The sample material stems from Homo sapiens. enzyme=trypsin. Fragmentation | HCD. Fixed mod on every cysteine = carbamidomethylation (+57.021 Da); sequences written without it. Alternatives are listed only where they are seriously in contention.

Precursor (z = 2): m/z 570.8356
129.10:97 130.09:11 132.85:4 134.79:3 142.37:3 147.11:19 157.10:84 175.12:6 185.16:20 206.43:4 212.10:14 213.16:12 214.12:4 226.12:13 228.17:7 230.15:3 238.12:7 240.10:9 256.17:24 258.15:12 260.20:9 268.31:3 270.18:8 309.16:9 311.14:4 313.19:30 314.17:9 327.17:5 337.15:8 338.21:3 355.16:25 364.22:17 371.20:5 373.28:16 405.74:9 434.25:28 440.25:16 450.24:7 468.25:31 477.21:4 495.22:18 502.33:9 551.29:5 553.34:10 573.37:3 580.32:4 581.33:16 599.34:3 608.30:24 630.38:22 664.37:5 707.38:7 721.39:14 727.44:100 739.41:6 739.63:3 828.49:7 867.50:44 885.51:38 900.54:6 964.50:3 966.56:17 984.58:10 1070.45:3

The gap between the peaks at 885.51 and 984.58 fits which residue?
The peaks are 99.07 apart, matching valine (V) with residue mass 99.07.

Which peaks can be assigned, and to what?
147.11: y(1) +K, 260.20: y(2) +L, 373.28: y(3) +L, 502.33: y(4) +E, 573.37: y(5) +A, 630.38: y(6) +G, 727.44: y(7) +P, 364.22: y(7)^2, 828.49: y(8) +T, 885.51: y(9) +G, 984.58: y(10) +V, 157.10: b(1) +(+43.01)-L, 256.17: b(2) +V, 313.19: b(3) +G, 130.09: y(1)-NH3, 405.74: y(8)-H2O^2, 867.50: y(9)-H2O, 434.25: y(9)-H2O^2, 966.56: y(10)-H2O, 129.10: a(1), 228.17: a(2), 226.12: int. PGA, 258.15: int. VGT, 314.17: int. AEL, 327.17: int. TPGA, 355.16: int. PGAE, 371.20: int. GAEL, 468.25: int. PGAEL, 581.33: int. PGAELL

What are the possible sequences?
(+43.01)-LVGTPGAELLK 99%

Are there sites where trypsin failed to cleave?
The peptide contains none.

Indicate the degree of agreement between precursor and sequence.
The calculated m/z is 570.8348, so the error is +1.4 ppm.